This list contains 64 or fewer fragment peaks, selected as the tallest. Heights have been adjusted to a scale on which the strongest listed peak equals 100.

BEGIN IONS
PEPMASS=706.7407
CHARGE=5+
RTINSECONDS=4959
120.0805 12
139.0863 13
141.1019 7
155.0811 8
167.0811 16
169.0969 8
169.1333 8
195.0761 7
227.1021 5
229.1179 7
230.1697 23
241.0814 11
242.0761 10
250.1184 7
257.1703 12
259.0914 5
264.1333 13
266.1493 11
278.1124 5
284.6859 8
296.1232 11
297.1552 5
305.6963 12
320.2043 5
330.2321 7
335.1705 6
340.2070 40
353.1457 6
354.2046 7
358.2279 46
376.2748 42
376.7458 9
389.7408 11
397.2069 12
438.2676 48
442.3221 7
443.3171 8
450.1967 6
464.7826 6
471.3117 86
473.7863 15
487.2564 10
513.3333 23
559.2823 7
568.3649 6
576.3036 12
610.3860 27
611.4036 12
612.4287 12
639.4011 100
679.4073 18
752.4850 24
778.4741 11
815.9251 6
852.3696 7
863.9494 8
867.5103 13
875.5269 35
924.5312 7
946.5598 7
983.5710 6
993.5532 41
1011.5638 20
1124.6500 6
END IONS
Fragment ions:
376.27 y1
513.33 y2
257.17 y2^2
610.39 y3
305.70 y3^2
487.26 y6^2
358.23 b1
471.31 b2
568.36 b3
639.40 b4
752.49 b5
867.51 b6
924.53 b7
1011.56 b8
1124.65 b9
679.41 y4-H3PO4
340.21 y4-H3PO4^2
778.47 y5-H3PO4
389.74 y5-H3PO4^2
875.53 y6-H3PO4
438.27 y6-H3PO4^2
946.56 y7-H3PO4
473.79 y7-H3PO4^2
863.95 y14-H3PO4^2
993.55 b8-H2O
330.23 a1
443.32 a2
611.40 a4
983.57 a8
141.10 internal-PA-CO
155.08 internal-GP
169.10 internal-PA
227.10 internal-PE
229.12 internal-LD
241.08 internal-EE-H2O
259.09 internal-EE
266.15 internal-PPA
297.16 internal-PAQ
397.21 internal-PALD
230.17 intact tag
Call: (tmt)-QLPALDGSLMGPES(ph)PPAQEEEAPVS(ph)PHK(tmt) 0.99
Modifications: a TMT 6/10/11-plex tag on the N-terminus, phosphorylation on S14, phosphorylation on S25 and a TMT 6/10/11-plex tag on K28
Chemical formula: C142[13C]8H241N35[15N]2O54P2S
Monoisotopic mass: 3528.6655 Da
Precursor error: +0.5 ppm
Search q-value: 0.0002
Source protein: Protein KRI1 homolog (KRI1, Q8N9T8)
Observed mass: 3528.667 Da

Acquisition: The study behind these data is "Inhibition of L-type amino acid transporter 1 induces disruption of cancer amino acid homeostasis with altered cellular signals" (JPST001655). This one is from Homo sapiens. Sample details: material: biliary tract cancer cells; strain: KKU-213; time: 30 min; extract: Fe(III)-IMAC phosphopeptide enrichment. Protease used: trypsin. MS instrument: Q Exactive.